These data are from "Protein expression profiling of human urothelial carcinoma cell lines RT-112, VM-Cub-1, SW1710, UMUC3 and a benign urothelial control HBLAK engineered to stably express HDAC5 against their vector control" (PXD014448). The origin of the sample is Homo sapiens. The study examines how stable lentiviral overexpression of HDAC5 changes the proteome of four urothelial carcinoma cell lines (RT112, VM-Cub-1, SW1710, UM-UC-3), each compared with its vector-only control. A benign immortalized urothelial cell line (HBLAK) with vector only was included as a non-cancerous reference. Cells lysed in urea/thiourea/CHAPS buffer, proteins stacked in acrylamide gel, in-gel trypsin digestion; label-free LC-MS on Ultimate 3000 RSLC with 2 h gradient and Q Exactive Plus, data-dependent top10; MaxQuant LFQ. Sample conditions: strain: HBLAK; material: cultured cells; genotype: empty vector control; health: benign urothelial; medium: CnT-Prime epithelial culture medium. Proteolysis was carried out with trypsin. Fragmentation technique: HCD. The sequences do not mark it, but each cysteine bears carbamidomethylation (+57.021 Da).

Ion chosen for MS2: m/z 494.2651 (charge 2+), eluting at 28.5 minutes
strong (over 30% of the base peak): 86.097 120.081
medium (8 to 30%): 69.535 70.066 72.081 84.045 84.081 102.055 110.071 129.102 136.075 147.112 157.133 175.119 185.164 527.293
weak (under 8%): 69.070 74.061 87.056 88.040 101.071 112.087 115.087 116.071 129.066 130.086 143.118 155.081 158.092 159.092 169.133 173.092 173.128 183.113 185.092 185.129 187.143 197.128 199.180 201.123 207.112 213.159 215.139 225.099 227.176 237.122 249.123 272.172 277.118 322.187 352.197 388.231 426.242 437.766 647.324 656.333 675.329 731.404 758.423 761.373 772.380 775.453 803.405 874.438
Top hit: LAFETGPPR
P(correct): 99%
Elemental formula: C45H70N12O13 | Theoretical neutral mass: 986.5185 Da | Bond coverage: 7 of 8 | Protein match: Neurogenic locus notch homolog protein 1 (NOTCH1, P46531)
Fragment assignments:
ion	m/z
immonium P	70.066
immonium T	74.061
immonium E-H2O	84.045
immonium L/I	86.097
immonium E	102.055
immonium R-NH3	112.087
immonium F	120.081
int. GP	155.081
a2	157.133
y1-NH3	158.092
y1	175.119
b2	185.129
int. FE-CO	249.123
y2	272.172
int. FE	277.118
y3-NH3	352.197
y4	426.242
y5	527.293
y6	656.333
y7	803.405
y8	874.438